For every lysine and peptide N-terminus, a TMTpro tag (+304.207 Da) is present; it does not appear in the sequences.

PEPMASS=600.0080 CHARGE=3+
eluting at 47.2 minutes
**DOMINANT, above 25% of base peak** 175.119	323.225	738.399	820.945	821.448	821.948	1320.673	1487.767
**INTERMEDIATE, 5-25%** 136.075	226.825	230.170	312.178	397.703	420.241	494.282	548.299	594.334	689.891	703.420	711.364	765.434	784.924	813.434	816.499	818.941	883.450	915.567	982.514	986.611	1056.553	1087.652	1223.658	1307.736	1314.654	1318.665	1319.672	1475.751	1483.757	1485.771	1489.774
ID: DQYEIRTHK
Conf.: 0.90
Error: -0.5 ppm
Matched intensity: 13%
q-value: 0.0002
Fragment ions: 1087.652 (y6), 689.891 (y8^2), 420.241 (b1), 548.299 (b2), 711.364 (b3), 594.334 (prec-17^3), 136.075 (imm(Y))

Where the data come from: Digested with trypsin. Which instrument? Orbitrap Fusion Lumos.